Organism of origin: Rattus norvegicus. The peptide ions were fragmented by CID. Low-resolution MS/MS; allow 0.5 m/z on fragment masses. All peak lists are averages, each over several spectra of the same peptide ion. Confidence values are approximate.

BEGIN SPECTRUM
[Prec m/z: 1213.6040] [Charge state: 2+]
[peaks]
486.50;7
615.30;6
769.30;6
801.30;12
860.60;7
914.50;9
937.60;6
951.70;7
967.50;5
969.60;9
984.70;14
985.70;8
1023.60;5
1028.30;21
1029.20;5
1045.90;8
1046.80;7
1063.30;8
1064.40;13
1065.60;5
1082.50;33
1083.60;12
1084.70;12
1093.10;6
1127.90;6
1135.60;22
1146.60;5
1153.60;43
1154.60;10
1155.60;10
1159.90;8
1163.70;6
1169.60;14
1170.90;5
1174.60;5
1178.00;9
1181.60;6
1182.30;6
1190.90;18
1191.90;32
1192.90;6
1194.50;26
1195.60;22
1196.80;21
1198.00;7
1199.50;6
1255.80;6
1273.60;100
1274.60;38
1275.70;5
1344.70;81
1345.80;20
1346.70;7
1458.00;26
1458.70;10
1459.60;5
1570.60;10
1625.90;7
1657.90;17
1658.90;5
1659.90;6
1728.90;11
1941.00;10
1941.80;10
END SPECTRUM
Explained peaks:
| m/z | ion |
|---|---|
| 486.50 | y4 |
| 615.30 | y5 |
| 769.30 | b8 |
| 801.30 | y7 |
| 914.50 | y8 |
| 969.60 | b10 |
| 984.70 | y19 2+ |
| 1028.30 | y20 2+ |
| 1064.40 | b11-H2O |
| 1065.60 | b11-H2O isotope |
| 1082.50 | b11 |
| 1083.60 | b11 isotope |
| 1135.60 | b12-H2O |
| 1153.60 | b12 |
| 1154.60 | b12 isotope |
| 1255.80 | y11-H2O |
| 1273.60 | y11 |
| 1274.60 | y11 isotope |
| 1344.70 | y12 |
| 1345.80 | y12 isotope |
| 1458.00 | y13 |
| 1570.60 | y14 |
| 1625.90 | b16 |
| 1657.90 | y15 |
| 1658.90 | y15 isotope |
| 1728.90 | y16 |
| 1941.00 | b19 |
| 1941.80 | b19 isotope |
Ranking:
#1 ELESPAAASLLAPM[+15.9949]DLGEEPLEK (99%)
Chemical formula: C105H172N24O39S
Explained intensity: 63%
Species: Rattus norvegicus
Residues whose order the peaks leave open: E1-E3, P5-A7, P13-D15, G17-E18, P20-K23